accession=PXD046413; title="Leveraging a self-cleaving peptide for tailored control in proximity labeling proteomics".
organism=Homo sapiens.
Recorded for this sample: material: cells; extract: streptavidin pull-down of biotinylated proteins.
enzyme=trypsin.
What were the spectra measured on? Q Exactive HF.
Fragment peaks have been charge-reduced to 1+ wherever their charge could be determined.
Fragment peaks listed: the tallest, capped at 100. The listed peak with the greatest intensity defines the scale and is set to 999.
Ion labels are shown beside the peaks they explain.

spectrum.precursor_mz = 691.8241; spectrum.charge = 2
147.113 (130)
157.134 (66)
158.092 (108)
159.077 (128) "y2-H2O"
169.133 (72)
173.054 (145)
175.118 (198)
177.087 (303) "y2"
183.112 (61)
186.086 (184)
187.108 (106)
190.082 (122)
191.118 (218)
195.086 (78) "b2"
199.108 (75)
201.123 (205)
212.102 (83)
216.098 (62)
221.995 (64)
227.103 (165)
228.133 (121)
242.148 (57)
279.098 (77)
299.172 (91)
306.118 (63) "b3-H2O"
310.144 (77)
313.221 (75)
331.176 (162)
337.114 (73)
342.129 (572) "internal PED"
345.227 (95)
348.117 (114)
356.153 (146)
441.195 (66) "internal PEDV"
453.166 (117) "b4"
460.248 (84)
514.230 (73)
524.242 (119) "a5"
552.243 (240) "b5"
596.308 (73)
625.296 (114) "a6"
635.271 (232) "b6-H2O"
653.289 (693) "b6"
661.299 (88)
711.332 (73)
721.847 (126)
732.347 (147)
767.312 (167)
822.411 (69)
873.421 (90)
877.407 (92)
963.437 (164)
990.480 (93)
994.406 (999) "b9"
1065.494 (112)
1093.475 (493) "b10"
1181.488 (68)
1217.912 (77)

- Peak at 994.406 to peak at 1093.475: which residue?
  The separation is 99.069, consistent with valine (V) at residue mass 99.068.

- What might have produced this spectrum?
  HGEEVTPEDVLSA
Probability: 0.99

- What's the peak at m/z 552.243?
  m/z: 552.243 | Ion: b5 | Description: the first 5 residues (HGEEV), charge 1+